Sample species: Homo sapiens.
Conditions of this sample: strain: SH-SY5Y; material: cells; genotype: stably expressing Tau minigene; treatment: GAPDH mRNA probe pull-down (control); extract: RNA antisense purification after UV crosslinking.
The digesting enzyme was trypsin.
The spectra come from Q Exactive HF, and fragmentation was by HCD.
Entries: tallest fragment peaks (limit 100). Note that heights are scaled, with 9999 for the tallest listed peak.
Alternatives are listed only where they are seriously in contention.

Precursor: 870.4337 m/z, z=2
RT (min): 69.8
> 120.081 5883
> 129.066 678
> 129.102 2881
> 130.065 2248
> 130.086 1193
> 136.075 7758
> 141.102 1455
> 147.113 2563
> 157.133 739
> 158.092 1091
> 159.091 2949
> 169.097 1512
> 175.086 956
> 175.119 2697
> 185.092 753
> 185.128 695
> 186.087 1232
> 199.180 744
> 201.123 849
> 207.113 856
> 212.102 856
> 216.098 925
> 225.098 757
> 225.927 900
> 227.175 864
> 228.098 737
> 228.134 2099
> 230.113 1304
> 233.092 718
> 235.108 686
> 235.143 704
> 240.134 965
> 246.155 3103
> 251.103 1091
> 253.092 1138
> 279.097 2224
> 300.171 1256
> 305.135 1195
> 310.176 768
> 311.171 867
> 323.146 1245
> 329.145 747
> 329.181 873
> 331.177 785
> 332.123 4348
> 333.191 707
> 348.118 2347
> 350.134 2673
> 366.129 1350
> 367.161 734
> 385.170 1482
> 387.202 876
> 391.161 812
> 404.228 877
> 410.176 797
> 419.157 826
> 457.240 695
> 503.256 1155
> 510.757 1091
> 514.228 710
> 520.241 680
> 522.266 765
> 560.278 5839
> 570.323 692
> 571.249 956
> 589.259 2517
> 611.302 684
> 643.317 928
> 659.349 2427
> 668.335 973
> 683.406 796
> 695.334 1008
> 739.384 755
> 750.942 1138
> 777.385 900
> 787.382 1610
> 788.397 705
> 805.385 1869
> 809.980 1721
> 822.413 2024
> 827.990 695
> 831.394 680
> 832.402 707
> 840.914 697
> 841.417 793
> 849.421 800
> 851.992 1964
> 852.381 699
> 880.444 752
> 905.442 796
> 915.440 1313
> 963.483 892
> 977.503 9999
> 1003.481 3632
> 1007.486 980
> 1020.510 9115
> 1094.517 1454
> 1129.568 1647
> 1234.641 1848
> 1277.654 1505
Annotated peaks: y(1)+ 147.113 | y(2)+ 310.176 | y(6)+ 695.334 | y(9)+ 1020.510 | y(9)++ 510.757 | y(12)+ 1277.654 | b(3)+ 350.134 | b(5)+ 520.241 | y(1)-H2O+ 129.102 | y(1)-NH3+ 130.086 | y(8)-H2O+ 905.442 | y(9)-NH3+ 1003.481 | b(3)-H2O+ 332.123 | b(6)-H2O+ 589.259 | Imm-F 120.081 | Imm-Y 136.075
Top candidate: DSFLGSIPGK[+43.0058]NAAEYK 0.40
Precursor neutral mass: 1738.853 Da